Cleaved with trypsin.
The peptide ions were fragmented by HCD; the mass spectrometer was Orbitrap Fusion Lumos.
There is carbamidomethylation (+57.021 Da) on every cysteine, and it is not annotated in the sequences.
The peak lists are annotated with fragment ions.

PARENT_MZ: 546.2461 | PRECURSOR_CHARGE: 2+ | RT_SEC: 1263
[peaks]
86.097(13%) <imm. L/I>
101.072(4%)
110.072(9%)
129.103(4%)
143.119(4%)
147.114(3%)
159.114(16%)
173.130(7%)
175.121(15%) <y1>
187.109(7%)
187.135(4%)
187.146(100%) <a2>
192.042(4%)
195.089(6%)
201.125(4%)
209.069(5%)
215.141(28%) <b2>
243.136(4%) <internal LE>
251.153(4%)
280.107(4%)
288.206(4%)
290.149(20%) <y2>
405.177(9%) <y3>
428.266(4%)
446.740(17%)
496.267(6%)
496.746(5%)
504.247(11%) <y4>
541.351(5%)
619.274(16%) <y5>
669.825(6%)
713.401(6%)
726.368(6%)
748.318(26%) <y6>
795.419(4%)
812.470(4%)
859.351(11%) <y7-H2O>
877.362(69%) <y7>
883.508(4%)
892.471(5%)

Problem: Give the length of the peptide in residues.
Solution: It contains 9 residues.

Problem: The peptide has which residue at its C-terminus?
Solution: Residue: arginine (R).

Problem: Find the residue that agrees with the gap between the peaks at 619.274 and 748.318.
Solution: Observed 129.044, residue mass 129.043, matched to glutamate (E).

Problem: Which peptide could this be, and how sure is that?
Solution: TLEEDVDDR
Certainty: 99%

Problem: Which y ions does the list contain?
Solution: y1, y2, y3, y4, y5, y6 and y7.

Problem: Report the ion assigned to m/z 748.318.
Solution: Peak at m/z 748.318, assigned y6: the last 6 residues (EDVDDR), charge 1+.